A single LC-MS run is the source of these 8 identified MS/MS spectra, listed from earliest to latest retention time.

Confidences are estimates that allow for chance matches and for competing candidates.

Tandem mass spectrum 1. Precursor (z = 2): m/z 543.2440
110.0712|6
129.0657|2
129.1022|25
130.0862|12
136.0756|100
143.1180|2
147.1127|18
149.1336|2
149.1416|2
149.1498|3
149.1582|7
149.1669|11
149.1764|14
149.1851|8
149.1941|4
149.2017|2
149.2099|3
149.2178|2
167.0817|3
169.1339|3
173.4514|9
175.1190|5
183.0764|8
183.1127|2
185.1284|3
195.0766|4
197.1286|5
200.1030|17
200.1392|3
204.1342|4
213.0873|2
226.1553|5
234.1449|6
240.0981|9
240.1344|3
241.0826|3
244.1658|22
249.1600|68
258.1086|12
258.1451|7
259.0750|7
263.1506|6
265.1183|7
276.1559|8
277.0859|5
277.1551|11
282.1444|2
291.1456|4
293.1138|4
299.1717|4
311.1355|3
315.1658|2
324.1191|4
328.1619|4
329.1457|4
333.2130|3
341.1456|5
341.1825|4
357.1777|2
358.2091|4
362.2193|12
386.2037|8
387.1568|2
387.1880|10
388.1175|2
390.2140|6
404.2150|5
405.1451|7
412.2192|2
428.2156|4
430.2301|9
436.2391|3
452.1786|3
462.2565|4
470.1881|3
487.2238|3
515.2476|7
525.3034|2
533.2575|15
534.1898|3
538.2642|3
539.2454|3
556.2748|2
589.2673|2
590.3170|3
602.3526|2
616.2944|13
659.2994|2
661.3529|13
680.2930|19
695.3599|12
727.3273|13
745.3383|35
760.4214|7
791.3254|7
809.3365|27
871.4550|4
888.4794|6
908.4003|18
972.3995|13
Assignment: LYEM[Oxidation]EQEK
Conf.: very high, 99%
Peaks accounted for: 129.10 -> y1-H2O | 130.09 -> y1-NH3 | 136.08 -> immonium Y | 147.11 -> y1 | 240.10 -> int. EQ-H2O | 249.16 -> a2 | 258.11 -> int. EQ | 258.15 -> y2-H2O | 259.08 -> int. EM[Oxidation]-H2O | 265.12 -> int. YE-CO | 276.16 -> y2 | 277.09 -> int. EM[Oxidation] | 277.16 -> b2 | 293.11 -> int. YE | 386.20 -> y3-H2O | 387.19 -> y3-NH3 | 404.22 -> y3 | 405.15 -> int. M[Oxidation]EQ | 515.25 -> y4-H2O | 533.26 -> y4 | 534.19 -> int. EM[Oxidation]EQ | 616.29 -> y5-CH4SO | 680.29 -> y5 | 745.34 -> y6-CH4SO | 791.33 -> y6-H2O | 809.34 -> y6 | 908.40 -> y7-CH4SO | 972.40 -> y7

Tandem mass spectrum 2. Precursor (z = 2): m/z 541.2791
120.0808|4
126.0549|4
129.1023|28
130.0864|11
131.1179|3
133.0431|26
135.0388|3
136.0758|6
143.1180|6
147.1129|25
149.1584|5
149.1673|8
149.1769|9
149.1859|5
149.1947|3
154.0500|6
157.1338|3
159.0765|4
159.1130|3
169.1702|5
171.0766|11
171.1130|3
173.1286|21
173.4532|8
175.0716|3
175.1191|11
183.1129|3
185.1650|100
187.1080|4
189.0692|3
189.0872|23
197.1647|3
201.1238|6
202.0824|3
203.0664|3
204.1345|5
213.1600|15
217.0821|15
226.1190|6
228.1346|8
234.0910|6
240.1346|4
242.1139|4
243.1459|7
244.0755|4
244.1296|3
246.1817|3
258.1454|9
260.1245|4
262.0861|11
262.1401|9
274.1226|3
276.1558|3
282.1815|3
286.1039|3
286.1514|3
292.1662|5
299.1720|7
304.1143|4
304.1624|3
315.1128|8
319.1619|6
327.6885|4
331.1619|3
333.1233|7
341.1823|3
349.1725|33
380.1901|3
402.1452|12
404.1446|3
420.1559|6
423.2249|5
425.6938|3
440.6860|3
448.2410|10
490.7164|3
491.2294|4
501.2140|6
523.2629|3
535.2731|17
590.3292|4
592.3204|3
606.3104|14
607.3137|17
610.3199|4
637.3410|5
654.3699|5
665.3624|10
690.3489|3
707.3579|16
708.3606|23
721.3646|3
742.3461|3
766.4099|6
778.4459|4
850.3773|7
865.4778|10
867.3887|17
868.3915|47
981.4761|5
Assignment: SESINKFEK
Conf.: high, 90%
Peaks accounted for: 120.08 -> immonium F | 129.10 -> y1-H2O | 130.09 -> y1-NH3 | 147.11 -> y1 | 189.09 -> a2 | 217.08 -> b2 | 258.15 -> y2-H2O | 276.16 -> y2 | 286.10 -> b3-H2O | 304.11 -> b3 | 423.22 -> y3 | 665.36 -> y5 | 778.45 -> y6 | 865.48 -> y7
Probably mixed in: VIC[Carbamidomethyl]TASVSDK, charge 2, m/z 540.27; its peaks: 213.16 -> b2 | 262.14 -> y2 | 349.17 -> y3 | 448.24 -> y4 | 535.27 -> y5 | 606.31 -> y6 | 707.36 -> y7 | 867.39 -> y8

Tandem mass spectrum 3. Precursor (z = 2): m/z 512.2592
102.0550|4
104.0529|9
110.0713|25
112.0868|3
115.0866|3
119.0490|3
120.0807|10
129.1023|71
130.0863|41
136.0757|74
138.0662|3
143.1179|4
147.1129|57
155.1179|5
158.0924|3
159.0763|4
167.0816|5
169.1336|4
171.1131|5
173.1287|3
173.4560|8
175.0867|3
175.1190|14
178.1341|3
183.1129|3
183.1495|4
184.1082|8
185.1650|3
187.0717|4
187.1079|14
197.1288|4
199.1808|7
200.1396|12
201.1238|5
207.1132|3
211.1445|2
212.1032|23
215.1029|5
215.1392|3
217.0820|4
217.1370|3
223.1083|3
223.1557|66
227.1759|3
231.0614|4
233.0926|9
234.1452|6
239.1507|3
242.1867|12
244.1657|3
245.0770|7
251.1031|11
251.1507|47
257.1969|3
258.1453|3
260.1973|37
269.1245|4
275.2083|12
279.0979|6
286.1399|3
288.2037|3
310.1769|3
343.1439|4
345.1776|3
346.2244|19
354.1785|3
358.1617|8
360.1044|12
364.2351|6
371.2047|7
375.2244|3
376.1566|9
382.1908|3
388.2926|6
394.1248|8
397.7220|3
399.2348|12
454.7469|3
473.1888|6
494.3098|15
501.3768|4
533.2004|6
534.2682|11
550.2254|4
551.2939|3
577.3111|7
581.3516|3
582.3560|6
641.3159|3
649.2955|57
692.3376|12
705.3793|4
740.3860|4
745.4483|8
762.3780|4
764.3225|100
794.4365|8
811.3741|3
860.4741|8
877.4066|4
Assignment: DVRYDDLK
Conf.: very high, 99%
Peaks accounted for: 112.09 -> immonium R-NH3 | 129.10 -> y1-H2O | 130.09 -> y1-NH3 | 136.08 -> immonium Y | 147.11 -> y1 | 187.11 -> a2 | 215.10 -> b2 | 242.19 -> y2-H2O | 260.20 -> y2 | 354.18 -> b3-NH3 | 371.20 -> b3 | 375.22 -> y3 | 394.12 -> int. YDD | 454.75 -> y7++ | 534.27 -> b4 | 550.23 -> int. RYDD | 649.30 -> b5 | 764.32 -> b6 | 877.41 -> b7

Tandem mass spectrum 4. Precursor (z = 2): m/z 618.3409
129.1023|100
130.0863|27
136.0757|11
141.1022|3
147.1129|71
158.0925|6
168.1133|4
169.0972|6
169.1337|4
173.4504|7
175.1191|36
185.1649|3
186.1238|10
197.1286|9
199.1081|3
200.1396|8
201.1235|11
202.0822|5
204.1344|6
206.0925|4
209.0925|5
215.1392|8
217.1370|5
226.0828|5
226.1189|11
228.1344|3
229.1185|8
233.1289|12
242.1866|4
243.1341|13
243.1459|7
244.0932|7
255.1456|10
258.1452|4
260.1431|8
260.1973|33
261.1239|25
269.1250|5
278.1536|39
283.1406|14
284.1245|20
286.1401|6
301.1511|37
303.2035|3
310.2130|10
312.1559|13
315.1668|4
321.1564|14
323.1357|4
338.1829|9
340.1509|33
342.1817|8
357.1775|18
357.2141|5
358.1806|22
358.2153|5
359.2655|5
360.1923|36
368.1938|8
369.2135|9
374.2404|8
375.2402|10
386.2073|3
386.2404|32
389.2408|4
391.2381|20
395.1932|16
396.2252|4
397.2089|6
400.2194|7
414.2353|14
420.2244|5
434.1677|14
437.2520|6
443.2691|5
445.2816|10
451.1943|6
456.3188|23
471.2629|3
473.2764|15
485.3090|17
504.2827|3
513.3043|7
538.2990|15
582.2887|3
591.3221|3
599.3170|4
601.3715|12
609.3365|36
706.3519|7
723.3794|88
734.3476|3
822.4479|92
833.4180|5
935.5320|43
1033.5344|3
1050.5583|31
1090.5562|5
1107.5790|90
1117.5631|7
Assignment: KGDIVNATVYR
Conf.: very high, 99%
Peaks accounted for: 136.08 -> immonium Y | 158.09 -> y1-NH3 | 168.11 -> b2-H2O | 169.10 -> b2-NH3 | 175.12 -> y1 | 186.12 -> b2 | 201.12 -> int. TV | 229.12 -> int. DI | 283.14 -> b3-H2O | 284.12 -> b3-NH3 | 286.14 -> int. GDI | 301.15 -> b3 | 321.16 -> y2-NH3 | 338.18 -> y2 | 386.24 -> a4 | 396.23 -> b4-H2O | 397.21 -> b4-NH3 | 400.22 -> b8++ | 414.24 -> b4 | 420.22 -> y3-NH3 | 437.25 -> y3 | 485.31 -> a5 | 513.30 -> b5 | 538.30 -> y4 | 591.32 -> y5-H2O | 609.34 -> y5 | 706.35 -> y6-NH3 | 723.38 -> y6 | 822.45 -> y7 | 935.53 -> y8 | 1033.53 -> y9-NH3 | 1050.56 -> y9 | 1090.56 -> y10-NH3 | 1107.58 -> y10

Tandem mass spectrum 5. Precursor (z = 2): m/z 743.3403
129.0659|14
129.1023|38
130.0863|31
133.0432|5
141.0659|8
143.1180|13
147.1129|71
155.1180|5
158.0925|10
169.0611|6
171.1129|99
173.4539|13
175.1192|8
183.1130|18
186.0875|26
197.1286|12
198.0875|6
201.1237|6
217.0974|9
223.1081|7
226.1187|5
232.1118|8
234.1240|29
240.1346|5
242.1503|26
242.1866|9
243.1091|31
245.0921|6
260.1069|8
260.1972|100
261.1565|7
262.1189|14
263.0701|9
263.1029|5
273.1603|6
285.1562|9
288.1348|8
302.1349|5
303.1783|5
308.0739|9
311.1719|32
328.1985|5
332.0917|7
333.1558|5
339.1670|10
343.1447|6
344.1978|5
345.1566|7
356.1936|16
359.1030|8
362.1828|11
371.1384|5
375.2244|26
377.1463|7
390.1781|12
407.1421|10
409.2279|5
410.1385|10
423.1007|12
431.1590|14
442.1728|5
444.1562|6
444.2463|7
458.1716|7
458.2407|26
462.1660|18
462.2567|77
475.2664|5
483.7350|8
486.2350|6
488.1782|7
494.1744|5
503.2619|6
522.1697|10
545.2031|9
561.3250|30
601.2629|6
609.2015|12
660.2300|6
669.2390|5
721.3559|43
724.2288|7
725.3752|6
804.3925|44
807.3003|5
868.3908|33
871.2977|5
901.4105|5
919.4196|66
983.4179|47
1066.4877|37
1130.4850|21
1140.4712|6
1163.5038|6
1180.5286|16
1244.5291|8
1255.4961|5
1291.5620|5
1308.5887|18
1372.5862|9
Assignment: IGANFDM[Oxidation]C[Carbamidomethyl]VSDIK
Conf.: very high, 99%
Peaks accounted for: 129.07 -> int. GA | 129.10 -> y1-H2O | 130.09 -> y1-NH3 | 133.04 -> immonium C(cam) | 143.12 -> a2 | 147.11 -> y1 | 158.09 -> int. AN-CO | 171.11 -> b2 | 186.09 -> int. AN | 232.11 -> int. C[Carbamidomethyl]V-CO | 234.12 -> int. NF-CO | 242.15 -> b3 | 242.19 -> y2-H2O | 243.11 -> int. GAN | 260.11 -> int. C[Carbamidomethyl]V | 260.20 -> y2 | 262.12 -> int. NF | 263.07 -> int. DM[Oxidation] | 263.10 -> int. FD | 302.13 -> int. VSD | 308.07 -> int. M[Oxidation]C[Carbamidomethyl] | 328.20 -> a4 | 333.16 -> int. ANF | 339.17 -> b4-NH3 | 356.19 -> b4 | 375.22 -> y3 | 377.15 -> int. NFD | 390.18 -> int. GANF | 407.14 -> int. M[Oxidation]C[Carbamidomethyl]V | 410.14 -> int. FDM[Oxidation] | 423.10 -> int. DM[Oxidation]C[Carbamidomethyl] | 444.25 -> y4-H2O | 462.17 -> int. C[Carbamidomethyl]VSD | 462.26 -> y4 | 475.27 -> a5 | 486.24 -> b5-NH3 | 494.17 -> int. M[Oxidation]C[Carbamidomethyl]VS | 503.26 -> b5 | 522.17 -> int. DM[Oxidation]C[Carbamidomethyl]V | 561.33 -> y5 | 601.26 -> b6-NH3 | 721.36 -> y6 | 804.39 -> y7-CH4SO | 868.39 -> y7 | 919.42 -> y8-CH4SO | 983.42 -> y8 | 1066.49 -> y9-CH4SO | 1130.49 -> y9 | 1180.53 -> y10-CH4SO | 1244.53 -> y10 | 1308.59 -> y12-CH4SO | 1372.59 -> y12

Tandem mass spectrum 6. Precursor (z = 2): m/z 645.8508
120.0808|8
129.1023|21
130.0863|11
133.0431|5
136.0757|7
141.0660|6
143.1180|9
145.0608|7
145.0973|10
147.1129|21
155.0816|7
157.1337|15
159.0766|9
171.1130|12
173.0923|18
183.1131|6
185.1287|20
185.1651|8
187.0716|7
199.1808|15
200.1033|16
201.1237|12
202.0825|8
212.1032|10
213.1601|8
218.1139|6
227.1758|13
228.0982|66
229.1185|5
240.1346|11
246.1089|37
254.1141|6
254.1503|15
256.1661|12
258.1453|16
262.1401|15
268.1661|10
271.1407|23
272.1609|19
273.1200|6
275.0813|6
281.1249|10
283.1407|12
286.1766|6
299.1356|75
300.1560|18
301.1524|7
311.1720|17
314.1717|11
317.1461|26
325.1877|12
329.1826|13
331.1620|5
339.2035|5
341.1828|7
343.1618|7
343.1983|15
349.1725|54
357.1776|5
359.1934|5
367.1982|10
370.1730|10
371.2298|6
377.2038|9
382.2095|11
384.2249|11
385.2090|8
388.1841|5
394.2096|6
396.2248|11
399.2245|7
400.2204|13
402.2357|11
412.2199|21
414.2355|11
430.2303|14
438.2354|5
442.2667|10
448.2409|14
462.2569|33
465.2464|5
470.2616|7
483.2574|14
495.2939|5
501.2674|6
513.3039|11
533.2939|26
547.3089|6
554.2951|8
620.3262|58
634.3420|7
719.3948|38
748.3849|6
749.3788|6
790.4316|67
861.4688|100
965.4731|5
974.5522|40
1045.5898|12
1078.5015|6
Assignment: SGTALAAVSALSDK
Conf.: very high, 99%
Peaks accounted for: 129.10 -> y1-H2O | 130.09 -> y1-NH3 | 141.07 -> int. GT-H2O | 143.12 -> int. AV-CO | 145.06 -> b2 | 145.10 -> int. TA-CO | 147.11 -> y1 | 155.08 -> int. TA-H2O | 157.13 -> int. AL-CO | 159.08 -> int. GT | 171.11 -> int. AV | 173.09 -> int. TA | 183.11 -> int. LS-H2O | 185.13 -> int. AL | 201.12 -> int. LS | 218.11 -> a3 | 228.10 -> b3-H2O | 240.13 -> int. AVS-H2O | 246.11 -> b3 | 254.15 -> int. SAL-H2O | 256.17 -> int. ALA | 258.15 -> int. AVS | 262.14 -> y2 | 268.17 -> int. TAL-H2O | 272.16 -> int. SAL | 286.18 -> int. TAL | 299.14 -> b4-H2O | 317.15 -> b4 | 329.18 -> int. AAVS | 331.16 -> y3-H2O | 343.20 -> int. GTAL | 349.17 -> y3 | 359.19 -> int. SALS | 371.23 -> int. VSAL | 402.24 -> a5 | 412.22 -> b5-H2O | 430.23 -> b5 | 462.26 -> y4 | 483.26 -> b6-H2O | 501.27 -> b6 | 533.29 -> y5 | 554.30 -> b7-H2O | 620.33 -> y6 | 719.39 -> y7 | 790.43 -> y8 | 861.47 -> y9 | 974.55 -> y10 | 1045.59 -> y11

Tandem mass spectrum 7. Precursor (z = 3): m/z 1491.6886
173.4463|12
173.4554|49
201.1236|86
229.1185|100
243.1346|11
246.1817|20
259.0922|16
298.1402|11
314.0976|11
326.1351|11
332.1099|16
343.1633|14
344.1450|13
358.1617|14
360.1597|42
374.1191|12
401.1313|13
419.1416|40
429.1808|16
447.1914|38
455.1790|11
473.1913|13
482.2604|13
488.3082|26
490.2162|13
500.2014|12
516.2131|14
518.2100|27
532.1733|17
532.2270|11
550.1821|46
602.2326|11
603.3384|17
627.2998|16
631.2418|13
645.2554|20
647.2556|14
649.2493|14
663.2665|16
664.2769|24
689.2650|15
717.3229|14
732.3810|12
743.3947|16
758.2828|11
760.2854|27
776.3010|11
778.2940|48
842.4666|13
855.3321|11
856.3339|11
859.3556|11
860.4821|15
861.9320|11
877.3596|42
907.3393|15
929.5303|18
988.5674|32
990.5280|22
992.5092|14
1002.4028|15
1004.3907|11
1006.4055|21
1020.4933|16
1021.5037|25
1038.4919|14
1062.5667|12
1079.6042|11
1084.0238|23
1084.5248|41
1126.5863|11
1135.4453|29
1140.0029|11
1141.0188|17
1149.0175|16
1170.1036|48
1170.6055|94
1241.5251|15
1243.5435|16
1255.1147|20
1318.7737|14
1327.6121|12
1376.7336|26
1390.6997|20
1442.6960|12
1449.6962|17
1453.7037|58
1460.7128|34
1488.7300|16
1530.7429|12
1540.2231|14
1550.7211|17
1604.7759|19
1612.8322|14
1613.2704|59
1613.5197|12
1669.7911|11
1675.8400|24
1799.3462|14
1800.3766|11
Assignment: DIMSSEDVEEIPTEGAFNPEYHHAVGVEASEDKKEDEIVK
Conf.: high, 90%
Peaks accounted for: 201.12 -> a2 | 229.12 -> b2 | 246.18 -> y2 | 314.10 -> int. SED-H2O | 326.14 -> int. EDV-H2O | 332.11 -> int. SED | 344.15 -> int. EDV | 358.16 -> int. VEE | 360.16 -> b3 | 374.12 -> int. EDE | 419.14 -> int. SSED | 429.18 -> b4-H2O | 447.19 -> b4 | 473.19 -> int. EDVE | 488.31 -> y4 | 516.21 -> b5-H2O | 603.34 -> y5 | 645.26 -> b6-H2O | 663.27 -> b6 | 732.38 -> y6 | 760.29 -> b7-H2O | 778.29 -> b7 | 842.47 -> y7-H2O | 859.36 -> b8-H2O | 877.36 -> b8 | 988.57 -> y8 | 1006.41 -> b9 | 1135.45 -> b10 | 1255.11 -> y22++ | 1390.70 -> y12 | 1449.70 -> y26++ | 1613.27 -> y29++ | 1675.84 -> y15

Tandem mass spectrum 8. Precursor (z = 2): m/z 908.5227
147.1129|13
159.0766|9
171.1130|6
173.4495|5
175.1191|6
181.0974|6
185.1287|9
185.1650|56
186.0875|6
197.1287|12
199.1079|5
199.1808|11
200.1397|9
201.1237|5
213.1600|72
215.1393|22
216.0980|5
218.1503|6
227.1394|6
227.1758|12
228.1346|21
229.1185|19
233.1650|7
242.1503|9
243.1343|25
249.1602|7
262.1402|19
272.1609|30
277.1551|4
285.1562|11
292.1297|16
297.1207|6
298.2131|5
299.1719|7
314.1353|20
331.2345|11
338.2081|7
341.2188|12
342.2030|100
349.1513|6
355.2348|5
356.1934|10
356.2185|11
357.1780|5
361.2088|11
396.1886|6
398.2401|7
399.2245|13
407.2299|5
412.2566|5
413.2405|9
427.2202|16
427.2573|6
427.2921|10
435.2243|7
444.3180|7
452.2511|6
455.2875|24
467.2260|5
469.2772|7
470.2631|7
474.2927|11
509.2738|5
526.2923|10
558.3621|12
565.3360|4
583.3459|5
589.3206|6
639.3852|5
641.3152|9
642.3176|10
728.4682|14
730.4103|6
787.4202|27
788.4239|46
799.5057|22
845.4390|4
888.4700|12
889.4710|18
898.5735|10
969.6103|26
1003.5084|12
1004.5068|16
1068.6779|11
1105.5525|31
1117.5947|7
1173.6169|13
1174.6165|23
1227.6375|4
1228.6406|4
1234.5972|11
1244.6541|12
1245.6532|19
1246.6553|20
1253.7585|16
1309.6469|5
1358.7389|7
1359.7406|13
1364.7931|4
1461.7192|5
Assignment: SALYQGQVAVAGINILAK
Conf.: very high, 99%
Peaks accounted for: 147.11 -> y1 | 159.08 -> b2 | 200.14 -> y2-H2O | 201.12 -> y2-NH3 | 218.15 -> y2 | 272.16 -> b3 | 331.23 -> y3 | 407.23 -> a4 | 427.29 -> y4-NH3 | 435.22 -> b4 | 444.32 -> y4 | 558.36 -> y5 | 728.47 -> y7 | 799.51 -> y8 | 898.57 -> y9 | 969.61 -> y10 | 1068.68 -> y11 | 1253.76 -> y13 | 1364.79 -> y14-NH3

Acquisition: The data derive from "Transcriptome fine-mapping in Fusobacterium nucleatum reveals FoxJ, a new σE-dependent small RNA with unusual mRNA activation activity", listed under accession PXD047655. Species: Fusobacterium nucleatum subsp. nucleatum ATCC 23726. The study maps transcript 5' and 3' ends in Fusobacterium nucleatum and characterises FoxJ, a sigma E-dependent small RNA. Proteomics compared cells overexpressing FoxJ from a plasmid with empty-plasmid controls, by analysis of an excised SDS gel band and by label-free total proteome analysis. Sample conditions: strain: ATCC 23726; material: cells; genome: NZ_CP028109.1. Enzymatic digestion was performed using trypsin. Instrument: Orbitrap Fusion, HCD.